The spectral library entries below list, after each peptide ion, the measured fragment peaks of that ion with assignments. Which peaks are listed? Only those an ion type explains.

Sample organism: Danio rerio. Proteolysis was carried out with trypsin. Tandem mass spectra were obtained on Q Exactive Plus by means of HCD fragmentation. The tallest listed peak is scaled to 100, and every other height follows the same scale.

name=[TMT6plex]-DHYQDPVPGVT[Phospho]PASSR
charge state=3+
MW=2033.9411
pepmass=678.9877
101.071 = 5 [immonium Q]
110.071 = 10 [immonium H]
112.087 = 2 [immonium R-NH3]
136.075 = 18 [immonium Y]
155.081 = 9 [int. PG]
169.133 = 16 [int. PV-CO]
175.118 = 11 [y1]
185.091 = 2 [int. DP-CO]
197.128 = 3 [int. PV]
213.086 = 3 [int. DP]
230.169 = 12 [intact tag]
241.631 = 2 [b2^2]
244.092 = 3 [int. QD]
254.148 = 3 [int. VPG]
262.150 = 3 [y2]
323.161 = 3 [b3^2]
345.195 = 7 [b1]
349.182 = 2 [y3]
350.192 = 4 [y7-H3PO4^2]
378.702 = 2 [y8-H3PO4^2]
387.191 = 12 [b4^2]
407.154 = 3 [int. YQD]
420.217 = 2 [y4]
427.228 = 23 [y9-H3PO4^2]
435.162 = 3 [int. PGVT[Phospho]]
435.699 = 8 [b5-H2O^2]
436.191 = 6 [b5-NH3^2]
444.704 = 100 [b5^2]
454.260 = 4 [a2]
476.216 = 22 [y9^2]
482.254 = 25 [b2]
493.231 = 18 [b6^2]
499.260 = 2 [y5-H2O]
517.271 = 47 [y5]
542.765 = 2 [b7^2]
543.266 = 2 [b7^2+i]
600.307 = 8 [y6-H3PO4]
617.323 = 3 [a3]
645.317 = 14 [b3]
699.377 = 3 [y7-H3PO4]
745.381 = 2 [a4]
756.396 = 9 [y8-H3PO4]
773.373 = 9 [b4]
853.449 = 53 [y9-H3PO4]
854.374 = 3 [y8]
870.390 = 3 [b5-H2O]
871.383 = 2 [b5-NH3]
887.397 = 2 [b14^2]
888.401 = 35 [b5]
933.414 = 2 [y9-H2O]
951.426 = 16 [y9]
985.455 = 3 [b6]
1049.573 = 4 [y11-H3PO4]
1056.527 = 7 [a7]
1084.521 = 11 [b7]
Estimated confidence: very high

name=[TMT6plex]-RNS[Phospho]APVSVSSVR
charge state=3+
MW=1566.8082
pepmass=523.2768
112.087 = 2 [immonium R-NH3]
158.092 = 2 [y1-NH3]
159.113 = 2 [int. VS-CO]
169.134 = 4 [int. PV-CO]
175.119 = 16 [y1]
187.108 = 1 [int. VS]
193.639 = 4 [b1^2]
197.128 = 2 [int. PV]
230.170 = 1 [intact tag]
250.660 = 8 [b2^2]
257.161 = 1 [y2-NH3]
266.150 = 2 [int. PVS-H2O]
274.187 = 11 [y2]
284.160 = 1 [int. PVS]
285.171 = 51 [b3-H3PO4^2]
320.689 = 32 [b4-H3PO4^2]
334.159 = 5 [b3^2]
344.190 = 1 [y3-NH3]
361.220 = 2 [y3]
369.215 = 3 [b5-H3PO4^2]
386.270 = 1 [b1]
415.739 = 3 [y8^2]
418.749 = 3 [b6-H3PO4^2]
431.222 = 1 [y4-NH3]
448.250 = 8 [y4]
462.265 = 4 [b7-H3PO4^2]
490.617 = 100 [p-H3PO4^3]
500.313 = 2 [b2]
502.248 = 6 [b7-H2O^2]
511.801 = 2 [b8-H3PO4^2]
517.603 = 1 [p-NH3^3]
547.320 = 4 [y5]
551.782 = 2 [b8-H2O^2]
555.316 = 4 [b9-H3PO4^2]
569.335 = 2 [b3-H3PO4]
595.299 = 2 [b9-H2O^2]
598.830 = 5 [b10-H3PO4^2]
634.351 = 19 [y6]
640.371 = 4 [b4-H3PO4]
733.419 = 5 [y7]
812.459 = 1 [y8-H2O]
830.471 = 26 [y8]
901.510 = 6 [y9]
970.527 = 2 [y10-H3PO4]
Estimated confidence: very high

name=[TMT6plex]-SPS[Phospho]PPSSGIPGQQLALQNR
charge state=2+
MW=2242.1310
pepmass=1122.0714
175.118 = 8 [y1]
230.169 = 37 [intact tag]
272.134 = 2 [y2-NH3]
289.206 = 8 [a1]
317.201 = 39 [b1]
414.254 = 3 [b2]
417.220 = 4 [y3]
483.274 = 96 [b3-H3PO4]
530.303 = 3 [y4]
539.282 = 2 [int. PPSSGI]
581.250 = 7 [b3]
601.339 = 4 [y5]
714.422 = 4 [y6]
831.945 = 8 [y16^2]
851.445 = 3 [b7-H3PO4]
914.986 = 5 [y18-H3PO4^2]
963.971 = 2 [y18^2]
1021.547 = 8 [b9-H3PO4]
1073.082 = 100 [p-H3PO4^2]
1091.532 = 3 [a9]
1107.589 = 3 [y10-NH3]
1113.061 = 7 [p-H2O^2]
1119.521 = 5 [b9]
1124.612 = 36 [y10]
1294.717 = 6 [y12]
1381.751 = 3 [y13]
1468.781 = 2 [y14]
1469.776 = 3 [y14+i]
1565.840 = 5 [y15]
1644.871 = 2 [y16-H2O]
1645.865 = 3 [y16-NH3]
1662.886 = 37 [y16]
1828.963 = 8 [y18-H3PO4]
Estimated confidence: very high

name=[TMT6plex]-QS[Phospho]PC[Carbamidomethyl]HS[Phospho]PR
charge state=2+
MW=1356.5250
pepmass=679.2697
110.071 = 26 [immonium H]
112.087 = 7 [immonium R-NH3]
157.108 = 2 [y1-H2O]
158.091 = 3 [y1-NH3]
175.118 = 14 [y1]
230.169 = 10 [intact tag]
254.159 = 3 [y2-H2O]
255.144 = 4 [y2-NH3]
272.170 = 76 [y2]
330.232 = 4 [a1]
341.191 = 8 [y3-H3PO4]
358.226 = 11 [b1]
427.248 = 53 [b2-H3PO4]
478.249 = 6 [y4-H3PO4]
525.225 = 7 [b2]
630.277 = 100 [p-H3PO4^2]
735.330 = 31 [y6-H3PO4]
821.390 = 3 [b5-H3PO4]
833.307 = 6 [y6]
988.386 = 15 [b6-H3PO4]
Estimated confidence: very high